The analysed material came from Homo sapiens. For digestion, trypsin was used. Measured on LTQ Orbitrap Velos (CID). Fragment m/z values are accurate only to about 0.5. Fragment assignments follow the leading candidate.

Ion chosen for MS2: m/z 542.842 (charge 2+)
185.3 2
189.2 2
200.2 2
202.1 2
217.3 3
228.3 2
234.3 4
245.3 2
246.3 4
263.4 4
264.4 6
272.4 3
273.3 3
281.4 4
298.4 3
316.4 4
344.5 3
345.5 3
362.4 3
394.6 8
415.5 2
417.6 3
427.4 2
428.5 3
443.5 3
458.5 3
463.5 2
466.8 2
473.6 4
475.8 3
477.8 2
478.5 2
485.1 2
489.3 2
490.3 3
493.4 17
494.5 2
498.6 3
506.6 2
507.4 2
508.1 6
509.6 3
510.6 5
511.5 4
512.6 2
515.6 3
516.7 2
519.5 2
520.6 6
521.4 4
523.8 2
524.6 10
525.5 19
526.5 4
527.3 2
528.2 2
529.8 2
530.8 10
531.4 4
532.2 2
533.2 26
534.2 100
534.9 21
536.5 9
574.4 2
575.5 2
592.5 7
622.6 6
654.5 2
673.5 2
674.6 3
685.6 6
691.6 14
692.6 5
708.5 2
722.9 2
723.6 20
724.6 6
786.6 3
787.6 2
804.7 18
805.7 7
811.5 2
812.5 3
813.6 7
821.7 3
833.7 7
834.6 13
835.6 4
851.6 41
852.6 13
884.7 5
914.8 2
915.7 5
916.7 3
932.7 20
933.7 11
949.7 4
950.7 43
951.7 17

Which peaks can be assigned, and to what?
parent-H2O++ 534.2; y8 950.7; y7 851.6; b8 932.7; y6 723.6; b7 804.7; y8 M+1 951.7; y4 493.4; b6 691.6; y7 M+1 852.6; y7-NH3 834.6; y3 394.6; b7 M+1 805.7; b5 592.5; y7-H2O 833.7; y6 M+1 724.6; y5 622.6; b8-NH3 915.7; b6 M+1 692.6; y7-NH3 M+1 835.6; y2 281.4; b2 234.3; b6-NH3 674.6; b2-NH3 217.3; b7-H2O 786.6; b8-NH3 M+1 916.7; b8-H2O 914.8; y4 M+1 494.5; b5-NH3 575.5; b6-H2O 673.5; b4 463.5; b5-H2O 574.4

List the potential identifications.
K[Label:13C(6)]VQTEVLQK[Label:13C(6)]
Estimated confidence: secure

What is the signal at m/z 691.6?
What appears at m/z 691.6 is b6, namely the first 6 residues (KVQTEV), charge 1+.